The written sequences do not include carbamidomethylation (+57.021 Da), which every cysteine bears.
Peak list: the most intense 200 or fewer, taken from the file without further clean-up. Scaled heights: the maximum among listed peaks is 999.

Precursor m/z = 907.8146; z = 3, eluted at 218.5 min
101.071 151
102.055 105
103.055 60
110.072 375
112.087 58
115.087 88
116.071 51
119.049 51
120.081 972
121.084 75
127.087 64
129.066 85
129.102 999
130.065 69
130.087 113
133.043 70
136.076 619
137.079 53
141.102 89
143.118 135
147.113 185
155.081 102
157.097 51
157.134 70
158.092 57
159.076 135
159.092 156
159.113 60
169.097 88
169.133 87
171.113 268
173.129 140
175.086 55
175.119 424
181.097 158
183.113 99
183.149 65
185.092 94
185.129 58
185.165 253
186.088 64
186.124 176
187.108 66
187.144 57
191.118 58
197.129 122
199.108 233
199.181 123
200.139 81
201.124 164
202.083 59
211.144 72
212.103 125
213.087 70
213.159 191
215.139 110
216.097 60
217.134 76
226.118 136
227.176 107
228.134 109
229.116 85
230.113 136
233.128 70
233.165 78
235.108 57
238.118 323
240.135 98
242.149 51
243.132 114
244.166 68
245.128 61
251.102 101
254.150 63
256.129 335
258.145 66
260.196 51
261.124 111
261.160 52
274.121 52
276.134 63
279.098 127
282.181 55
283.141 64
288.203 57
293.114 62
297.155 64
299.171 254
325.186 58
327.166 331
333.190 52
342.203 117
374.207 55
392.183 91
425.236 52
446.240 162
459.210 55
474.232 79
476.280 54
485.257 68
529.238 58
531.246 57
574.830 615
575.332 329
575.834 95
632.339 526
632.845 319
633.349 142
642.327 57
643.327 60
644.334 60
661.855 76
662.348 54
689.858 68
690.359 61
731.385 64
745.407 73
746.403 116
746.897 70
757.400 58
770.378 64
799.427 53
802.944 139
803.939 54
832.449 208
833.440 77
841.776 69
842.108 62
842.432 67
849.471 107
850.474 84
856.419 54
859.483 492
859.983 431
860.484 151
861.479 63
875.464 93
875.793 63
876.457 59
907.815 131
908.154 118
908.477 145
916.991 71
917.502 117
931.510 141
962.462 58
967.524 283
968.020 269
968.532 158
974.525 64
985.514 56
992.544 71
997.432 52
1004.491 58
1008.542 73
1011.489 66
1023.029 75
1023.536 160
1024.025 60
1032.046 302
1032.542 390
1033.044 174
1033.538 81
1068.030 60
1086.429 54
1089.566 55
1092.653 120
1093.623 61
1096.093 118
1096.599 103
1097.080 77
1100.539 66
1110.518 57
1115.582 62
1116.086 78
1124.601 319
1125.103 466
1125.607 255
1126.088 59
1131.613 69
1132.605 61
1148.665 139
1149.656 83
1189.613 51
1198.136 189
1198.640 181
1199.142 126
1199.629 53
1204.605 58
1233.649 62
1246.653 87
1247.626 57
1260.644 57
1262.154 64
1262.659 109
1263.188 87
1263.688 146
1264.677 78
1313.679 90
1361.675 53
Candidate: PTGAFGKETDLLLDDSLVSIFGNRR (very high, 99%)
Mods: none | Chemical formula: C120H193N33O39 | Calculated monoisotopic mass: 2720.4133 Da | Share of listed intensity explained: 63% | Bonds covered: 18 of 24 | Taxon: Homo sapiens | Observed mass: 2720.422 Da
Marked peaks: 101.071 [GA-CO internal], 102.055 [imm(E)], 112.087 [imm(R-NH3)], 120.081 [imm(F)], 121.084 [imm(F) isotope], 129.066 [GA internal], 158.092 [y1-NH3], 159.076 [TG internal], 159.113 [VS-CO internal], 169.097 [VS-H2O internal], 171.113 [a2], 173.129 [SL-CO internal], 175.119 [y1], 181.097 [b2-H2O], 183.113 [SL-H2O internal], 185.165 [LV-CO internal], 186.124 [GK internal], 187.108 [VS internal], 199.108 [b2], 199.181 [LL-CO internal], 201.124 [SL internal], 212.103 [TGA-H2O internal], 213.159 [LV internal], 227.176 [LL internal], 228.134 [a3], 229.116 [DL internal], 230.113 [TGA internal], 233.165 [IF-CO internal], 238.118 [b3-H2O], 240.135 [KE-H2O internal], 243.132 [y4-NH3^2+], 256.129 [b3], 258.145 [KE internal], 261.160 [IF internal], 276.134 [GAF internal], 299.171 [a4], 325.186 [y5^2+], 327.166 [b4], 333.190 [FGK internal], 342.203 [DLL internal], 425.236 [y7^2+], 446.240 [a5], 459.210 [ETDL internal], 474.232 [b5], 485.257 [y4-NH3], 574.830 [y10^2+], 575.332 [y10^2+ isotope], 575.834 [y10^2+ 2nd isotope], 632.339 [y11^2+], 632.845 [y11^2+ isotope], 633.349 [y11^2+ 2nd isotope], 642.327 [b7-NH3], 689.858 [y12^2+], 690.359 [y12^2+ isotope], 745.407 [y6-NH3], 746.403 [y13^2+], 770.378 [b8-H2O], 802.944 [y14^2+], 832.449 [y7-NH3], 841.776 [y23^3+], 842.108 [y23^3+ isotope], 849.471 [y7], 850.474 [y7 isotope], 859.483 [y15^2+], 859.983 [y15^2+ isotope], 860.484 [y15^2+ 2nd isotope], 875.464 [y24^3+], 875.793 [y24^3+ isotope], 907.815 [p^3+], 908.154 [p^3+ isotope], 916.991 [y16^2+], 931.510 [y8-NH3], 967.524 [y17^2+], 968.020 [y17^2+ isotope], 1023.029 [y18-H2O^2+], 1023.536 [y18-NH3^2+], 1032.046 [y18^2+], 1032.542 [y18^2+ isotope], 1033.044 [y18^2+ 2nd isotope], 1033.538 [y18^2+ 3rd isotope], 1096.093 [y19^2+], 1096.599 [y19^2+ isotope], 1100.539 [b11-NH3], 1115.582 [y20-H2O^2+], 1116.086 [y20-H2O^2+ isotope], 1124.601 [y20^2+], 1125.103 [y20^2+ isotope], 1125.607 [y20^2+ 2nd isotope], 1131.613 [y10-NH3], 1148.665 [y10], 1189.613 [y21-NH3^2+], 1198.136 [y21^2+], 1198.640 [y21^2+ isotope], 1199.142 [y21^2+ 2nd isotope], 1233.649 [y22^2+], 1246.653 [y11-NH3], 1262.154 [y23^2+], 1262.659 [y23^2+ isotope], 1361.675 [y12-NH3]

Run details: The sample material stems from Homo sapiens. Fragmentation | HCD.